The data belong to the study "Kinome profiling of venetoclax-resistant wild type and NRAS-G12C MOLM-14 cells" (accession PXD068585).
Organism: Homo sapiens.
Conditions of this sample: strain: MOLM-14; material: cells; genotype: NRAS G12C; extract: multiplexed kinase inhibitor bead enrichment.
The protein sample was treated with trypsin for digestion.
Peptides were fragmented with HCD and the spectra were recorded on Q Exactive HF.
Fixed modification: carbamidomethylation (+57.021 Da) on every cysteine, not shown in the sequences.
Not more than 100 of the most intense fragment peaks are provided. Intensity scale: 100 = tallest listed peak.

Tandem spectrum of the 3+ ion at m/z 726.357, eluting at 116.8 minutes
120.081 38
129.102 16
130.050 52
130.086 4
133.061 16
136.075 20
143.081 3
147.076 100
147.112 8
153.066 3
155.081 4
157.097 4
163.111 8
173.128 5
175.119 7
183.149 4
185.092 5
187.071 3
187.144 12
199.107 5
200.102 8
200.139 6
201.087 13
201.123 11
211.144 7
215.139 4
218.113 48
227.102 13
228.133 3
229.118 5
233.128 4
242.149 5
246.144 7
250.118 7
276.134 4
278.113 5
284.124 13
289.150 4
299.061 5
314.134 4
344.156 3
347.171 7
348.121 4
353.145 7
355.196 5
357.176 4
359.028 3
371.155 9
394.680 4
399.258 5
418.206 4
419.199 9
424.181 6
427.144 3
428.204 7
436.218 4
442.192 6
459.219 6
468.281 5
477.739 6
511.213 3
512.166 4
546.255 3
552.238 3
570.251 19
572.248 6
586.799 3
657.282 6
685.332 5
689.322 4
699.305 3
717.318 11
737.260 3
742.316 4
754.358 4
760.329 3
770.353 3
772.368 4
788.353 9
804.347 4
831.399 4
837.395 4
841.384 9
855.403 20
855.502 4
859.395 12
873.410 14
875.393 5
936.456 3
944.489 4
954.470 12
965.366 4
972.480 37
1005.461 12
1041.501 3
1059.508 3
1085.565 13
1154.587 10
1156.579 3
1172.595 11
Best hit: LPSGLGCSTVLSPEGSAQFAAQ
Confidence: 0.99
Chemical formula: C93H149N25O33S
Calculated monoisotopic mass: 2176.0470 Da
Share of listed intensity explained: 63%
Backbone bonds with an ion: 13 of 21
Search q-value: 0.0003
From protein: Bifunctional phosphoribosylaminoimidazole carboxylase/phosphoribosylaminoimidazole succinocarboxamide synthetase (PAICS, P22234)
Taxon: Homo sapiens
Termini: one end was not made by the enzyme
Peak assignments: y1 147.076; y1-17 130.050; y2 218.113; imm F 120.081; b10 972.480; b9-18 855.403; internal-PEGSAQ 570.251; b9 873.410; internal-PEG 284.124; internal-PE 227.102; y2-17 201.087; b11 1085.565; b10-18 954.470; y10 1005.461; internal-TV 201.123; b12 1172.595; b12-18 1154.587; internal-SPEG 371.155; y2-18 200.102; b2 211.144; internal-AQF 347.171; internal-PEGSA 442.192; internal-PSGLGC 572.248; b7 685.332; internal-PE-28 199.107; internal-PS 185.092; b4 355.196; internal-TV-28 173.128; b5 468.281; a2 183.149; b8 772.368; y4 436.218; y3 289.150; a10 944.489; b8-18 754.358; internal-SPE 314.134; internal-QF 276.134; y4-18 418.206; internal-PS-28 157.097; internal-GLG 228.133; internal-EG 187.071; internal-AA 143.081; internal-GSAQ 344.156